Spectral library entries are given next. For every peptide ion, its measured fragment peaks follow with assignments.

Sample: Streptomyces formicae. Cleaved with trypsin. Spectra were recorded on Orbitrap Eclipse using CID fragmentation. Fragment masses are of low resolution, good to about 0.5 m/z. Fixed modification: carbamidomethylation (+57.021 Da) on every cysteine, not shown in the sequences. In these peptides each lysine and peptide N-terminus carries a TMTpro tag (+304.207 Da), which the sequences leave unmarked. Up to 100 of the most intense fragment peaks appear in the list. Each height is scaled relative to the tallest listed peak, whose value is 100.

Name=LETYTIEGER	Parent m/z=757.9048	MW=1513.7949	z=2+
# m/z,INTENSITY,ion
361.11,37.8,y3
390.24,6.7,a1
418.32,19.9,b1
451.33,4.4,
456.08,4.2,
473.24,5.2,y4-NH3
484.59,5.7,
490.23,5.5,y4
519.30,8.6,a2
520.55,4.8,
539.41,5.4,
547.29,32.5,b2
597.25,4.4,
602.64,5.4,
603.24,9.1,y5
606.47,5.8,
607.39,5.7,
623.18,5.8,
640.51,4.4,
648.34,9.7,b3
649.24,5.4,b3 isotope
669.61,5.5,
675.64,6.8,
684.42,23.2,
684.98,4.6,
688.45,5.1,
691.33,6.9,
693.84,4.8,
697.25,10.1,
698.10,4.2,
699.20,4.5,
704.27,5.6,y6
705.31,5.0,
706.22,8.6,
713.76,5.9,
716.42,11.3,
720.31,5.6,
722.80,18.1,
727.67,9.3,
730.18,7.5,
730.68,8.2,
735.11,5.0,
735.84,32.0,
736.71,11.9,
737.20,16.8,
739.82,10.2,
740.39,15.1,
741.35,8.0,
743.91,7.6,
748.84,54.6,p-H2O++
749.36,20.8,
811.44,19.0,b4
839.15,4.5,
867.39,14.4,y7
884.44,5.9,a5
894.54,13.0,b5-H2O
895.45,5.7,b5-H2O isotope
899.89,4.9,
912.39,24.8,b5
913.41,4.3,b5 isotope
918.34,4.7,
920.26,4.1,
945.47,4.6,
957.89,4.6,
966.96,4.2,
968.44,45.5,y8
969.54,6.4,y8 isotope
1007.50,17.1,b6-H2O
1008.49,5.7,b6-H2O isotope
1025.52,12.9,b6
1057.30,5.2,
1097.51,45.5,y9
1098.52,9.4,y9 isotope
1110.47,5.3,
1154.61,87.3,b7
1155.50,5.6,b7 isotope
1210.56,9.6,
1211.59,7.8,b8
1282.45,4.1,
1285.56,13.9,
1336.74,5.8,
1337.62,6.8,
1340.56,30.2,b9
1340.92,19.0,
1341.61,10.5,
1342.66,6.4,
1353.64,39.6,
1354.68,100.0,
1355.63,49.9,
1356.65,78.1,
1357.66,82.2,
1358.63,45.2,
1359.65,82.4,
1360.14,5.0,
1360.68,50.1,
1361.49,5.8,
1382.57,8.8,
1383.62,9.3,
1385.67,5.8,
1388.76,5.7,
ID confidence: secure, 99%

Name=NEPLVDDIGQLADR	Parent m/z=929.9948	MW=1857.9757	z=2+
# m/z,INTENSITY,ion
305.29,2.0,
344.00,1.9,
361.22,1.9,y3
419.26,13.5,b1
419.78,1.5,
420.20,2.2,
474.29,2.5,y4
504.20,1.7,
520.34,8.4,a2
547.21,1.6,
548.29,35.9,b2
549.14,3.9,b2 isotope
602.32,1.8,y5
645.42,3.4,b3
659.30,6.7,y6
730.38,2.4,a4
749.91,1.7,
758.44,18.0,b4
772.44,100.0,y7
773.40,8.9,y7 isotope
829.47,3.8,a5
850.95,1.6,
855.90,4.6,
856.43,19.2,
856.79,2.3,
857.46,21.5,b5
868.91,4.2,
869.36,28.0,y8-H2O
869.80,3.0,
874.68,2.3,
878.18,1.7,
887.47,64.5,y8
888.37,4.9,y8 isotope
908.93,2.7,
912.43,1.9,
920.96,5.8,p-H2O++
921.49,13.5,
922.26,1.8,
972.57,54.2,b6
973.49,5.6,b6 isotope
990.76,1.8,
1002.42,23.0,y9
1003.22,3.0,
1069.56,1.8,b7-H2O
1070.40,5.8,
1086.19,1.9,
1086.69,2.1,
1087.55,92.7,b7
1088.52,10.7,b7 isotope
1101.51,11.5,y10
1102.54,2.2,y10 isotope
1137.56,2.6,
1200.59,13.2,b8
1214.53,5.1,y11
1255.54,1.6,
1257.68,4.8,b9
1293.89,1.5,
1311.30,2.2,
1311.69,94.0,y12
1312.64,16.2,y12 isotope
1313.27,2.5,
1316.16,1.8,
1316.71,2.3,
1385.72,9.2,b10
1422.71,5.8,y13-H2O
1423.76,2.1,
1440.74,15.3,y13
1441.86,3.3,y13 isotope
1449.64,2.3,
1498.79,5.1,b11
1554.79,5.1,
1555.72,1.6,
1569.73,3.3,b12
1627.70,3.8,
1628.73,1.8,
1629.75,7.7,
1660.70,1.6,
1666.85,1.5,b13-H2O
1667.79,4.1,b13-NH3
1681.75,2.2,
1682.84,1.6,
1683.76,2.3,
1684.84,43.0,b13
1685.34,1.8,
1685.81,9.6,
1686.84,3.4,
1697.79,5.8,
1698.84,31.5,
1699.83,21.3,
1700.78,21.3,
1701.80,25.6,
1702.30,2.4,
1702.84,15.7,
1703.35,1.6,
1703.87,25.7,
1704.82,22.3,
1705.90,2.9,
1727.81,1.6,
1730.69,1.5,
1732.69,2.1,
ID confidence: secure, 99%